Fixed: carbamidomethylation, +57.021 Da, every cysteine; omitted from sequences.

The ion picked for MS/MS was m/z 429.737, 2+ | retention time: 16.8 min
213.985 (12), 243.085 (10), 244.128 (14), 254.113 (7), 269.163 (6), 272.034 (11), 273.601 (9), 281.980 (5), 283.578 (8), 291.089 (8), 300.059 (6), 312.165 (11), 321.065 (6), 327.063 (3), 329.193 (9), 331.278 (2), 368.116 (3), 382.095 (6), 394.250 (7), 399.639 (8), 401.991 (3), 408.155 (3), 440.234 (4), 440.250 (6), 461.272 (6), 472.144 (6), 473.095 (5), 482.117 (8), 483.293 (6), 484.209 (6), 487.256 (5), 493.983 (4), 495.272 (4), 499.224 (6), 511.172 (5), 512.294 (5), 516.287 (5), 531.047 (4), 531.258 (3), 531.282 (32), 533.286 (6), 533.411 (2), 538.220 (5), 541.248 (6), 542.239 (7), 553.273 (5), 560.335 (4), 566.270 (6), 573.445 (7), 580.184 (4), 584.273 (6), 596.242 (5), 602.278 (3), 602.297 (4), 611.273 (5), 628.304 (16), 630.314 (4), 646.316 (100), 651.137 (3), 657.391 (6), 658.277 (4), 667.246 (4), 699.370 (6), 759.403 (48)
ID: VIDTTPGR
Estimated probability: 0.98
Lower-ranked matches: none in contention
Modified residues: none
Molecular formula: C36H63N11O13
Cleavages seen: 4 of 7
Ions assigned: 312.165 (y3-NH3+) | 329.193 (y3+) | 531.282 (y5+) | 628.304 (y6-H2O+) | 646.316 (y6+) | 759.403 (y7+)

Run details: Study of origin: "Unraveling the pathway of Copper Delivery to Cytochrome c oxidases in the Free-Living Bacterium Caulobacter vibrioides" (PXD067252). The origin of the sample is Caulobacter vibrioides NA1000. Sample conditions: strain: NA1000; material: whole cells. For digestion, trypsin was used. The spectra were recorded on timsTOF Pro.